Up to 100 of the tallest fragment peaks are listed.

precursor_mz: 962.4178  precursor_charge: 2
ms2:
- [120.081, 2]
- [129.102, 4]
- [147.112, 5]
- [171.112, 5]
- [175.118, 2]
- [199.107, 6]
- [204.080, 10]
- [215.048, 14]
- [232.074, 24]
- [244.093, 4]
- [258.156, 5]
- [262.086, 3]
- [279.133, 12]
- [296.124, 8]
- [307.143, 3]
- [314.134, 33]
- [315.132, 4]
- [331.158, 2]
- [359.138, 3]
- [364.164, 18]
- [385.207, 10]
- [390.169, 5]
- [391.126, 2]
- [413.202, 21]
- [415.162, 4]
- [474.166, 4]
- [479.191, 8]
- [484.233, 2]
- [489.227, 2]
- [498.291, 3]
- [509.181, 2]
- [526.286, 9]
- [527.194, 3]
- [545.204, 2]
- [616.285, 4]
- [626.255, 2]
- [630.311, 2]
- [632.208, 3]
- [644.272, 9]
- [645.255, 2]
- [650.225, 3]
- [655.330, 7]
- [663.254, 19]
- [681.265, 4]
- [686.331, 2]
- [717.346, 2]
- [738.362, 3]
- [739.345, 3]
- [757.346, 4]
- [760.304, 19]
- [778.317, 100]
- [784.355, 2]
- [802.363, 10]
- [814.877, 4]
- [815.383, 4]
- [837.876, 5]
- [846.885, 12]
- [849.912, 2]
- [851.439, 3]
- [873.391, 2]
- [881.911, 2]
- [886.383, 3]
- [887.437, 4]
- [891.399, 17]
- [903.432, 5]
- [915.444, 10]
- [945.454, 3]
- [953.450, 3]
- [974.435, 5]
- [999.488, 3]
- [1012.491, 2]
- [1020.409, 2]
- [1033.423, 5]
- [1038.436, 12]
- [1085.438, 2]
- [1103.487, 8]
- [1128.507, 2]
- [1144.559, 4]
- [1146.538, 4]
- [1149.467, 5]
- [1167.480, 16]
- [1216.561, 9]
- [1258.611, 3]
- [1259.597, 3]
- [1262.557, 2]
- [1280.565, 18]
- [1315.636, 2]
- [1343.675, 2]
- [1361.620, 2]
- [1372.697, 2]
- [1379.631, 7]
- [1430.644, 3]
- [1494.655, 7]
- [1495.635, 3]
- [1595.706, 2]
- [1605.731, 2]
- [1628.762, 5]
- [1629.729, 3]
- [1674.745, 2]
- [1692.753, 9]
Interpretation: AC(cam)PTDVLEM(ox)IPW(ox)DGC(cam)K, 90%
Molecular formula: C81H126N20O28S3
Calculated monoisotopic mass: 1922.8213 Da
Error: -0.1 ppm
Protein match: Photosystem I iron-sulfur center (psaC, P62090)
Location: 20-35
Measured neutral mass: 1922.821 Da
Residues the ladder does not order: A1-C2
Matched peaks:
y1+: 147.112
y2+: 307.143
y3+: 364.164
y4+: 479.191
y5+: 681.265
y6+: 778.317
y7+: 891.399
y8+: 1038.436
y9+: 1167.480
y10+: 1280.565
y11+: 1379.631
y12+: 1494.655
y13+: 1595.706
y14+: 1692.753
y14++: 846.885
b2+: 232.074
b5+: 545.204
b6+: 644.272
b7+: 757.346
b9+: 1033.423
y1-H2O+: 129.102
y5-H2O+: 663.254
y6-H2O+: 760.304
y7-H2O+: 873.391
y8-CH4SO+: 974.435
y9-CH4SO+: 1103.487
y9-H2O+: 1149.467
y10-CH4SO+: 1216.561
y10-H2O+: 1262.557
y11-CH4SO+: 1315.636
y11-H2O+: 1361.620
y14-CH4SO+: 1628.762
y14-H2O+: 1674.745
y14-H2O++: 837.876
b5-H2O+: 527.194
b6-H2O+: 626.255
b7-H2O+: 739.345
b10-H2O+: 1128.507
a2+: 204.080
internal PT-CO: 171.112
internal PT: 199.107
internal PTD-H2O: 296.124
internal PTD: 314.134
internal C(cam)PT: 359.138
internal LEM(ox): 390.169
internal PTDV: 413.202
internal PW(ox)D: 415.162
internal C(cam)PTD: 474.166
internal PTDVL: 526.286
internal PW(ox)DGC(cam): 632.208
internal PTDVLE: 655.330

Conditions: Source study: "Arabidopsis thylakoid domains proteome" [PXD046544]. The sample is from Arabidopsis thaliana. Conditions of this sample: strain: Col-0; genotype: wild type; material: thylakoid grana fraction. The proteins were cleaved with trypsin. Instrument used: Q Exactive. Fragmentation used: HCD.